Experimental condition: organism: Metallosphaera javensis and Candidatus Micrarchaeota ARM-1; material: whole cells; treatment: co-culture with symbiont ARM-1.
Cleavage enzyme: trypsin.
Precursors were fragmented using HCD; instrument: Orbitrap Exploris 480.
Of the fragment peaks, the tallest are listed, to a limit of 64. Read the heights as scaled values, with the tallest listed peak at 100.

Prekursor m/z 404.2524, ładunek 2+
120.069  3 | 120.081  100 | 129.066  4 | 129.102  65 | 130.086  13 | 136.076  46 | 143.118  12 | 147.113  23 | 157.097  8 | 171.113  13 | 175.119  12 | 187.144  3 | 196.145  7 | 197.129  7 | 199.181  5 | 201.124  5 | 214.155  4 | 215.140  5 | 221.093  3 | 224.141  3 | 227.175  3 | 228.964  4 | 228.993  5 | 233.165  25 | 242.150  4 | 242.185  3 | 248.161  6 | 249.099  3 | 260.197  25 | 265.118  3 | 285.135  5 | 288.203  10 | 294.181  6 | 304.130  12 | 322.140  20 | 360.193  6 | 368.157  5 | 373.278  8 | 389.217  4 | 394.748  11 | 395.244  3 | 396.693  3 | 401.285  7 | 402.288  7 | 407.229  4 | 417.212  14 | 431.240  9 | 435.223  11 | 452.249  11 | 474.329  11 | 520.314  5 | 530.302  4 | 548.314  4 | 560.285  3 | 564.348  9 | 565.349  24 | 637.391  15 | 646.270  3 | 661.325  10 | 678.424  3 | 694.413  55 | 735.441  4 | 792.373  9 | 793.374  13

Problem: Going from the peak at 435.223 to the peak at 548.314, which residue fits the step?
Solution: The observed gap, 113.091, agrees with the residue mass of leucine or isoleucine (L/I), 113.084.

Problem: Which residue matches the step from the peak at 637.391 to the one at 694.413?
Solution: They sit 57.022 apart, and that matches glycine (G) (residue mass 57.021).

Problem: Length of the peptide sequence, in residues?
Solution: Residue count: 7.

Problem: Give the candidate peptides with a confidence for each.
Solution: LGYTILK - secure, 99%

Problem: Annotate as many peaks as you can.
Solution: y1-H2O = 129.102; y6 = 694.413; imm(Y) = 136.076; y2 = 260.197; y1 = 147.113; int GYT = 322.140; y5 = 637.391; b4-H2O = 417.212; b2 = 171.113; y1-NH3 = 130.086; int GYT-H2O = 304.130; a2 = 143.118; y4 = 474.329; b4 = 435.223; y3 = 373.278; a5 = 520.314; b5 = 548.314; a4 = 407.229; b5-H2O = 530.302; p-H2O++ = 395.244; y2-H2O = 242.185

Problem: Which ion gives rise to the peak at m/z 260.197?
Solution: The identity of the m/z 260.197 peak is y2: the last 2 residues (LK), charge 1+.

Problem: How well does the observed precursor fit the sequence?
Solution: With a calculated m/z of 404.2524, the error comes to +0.1 ppm.

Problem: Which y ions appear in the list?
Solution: y1, y2, y3, y4, y5 and y6.

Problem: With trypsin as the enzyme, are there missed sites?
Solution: Zero.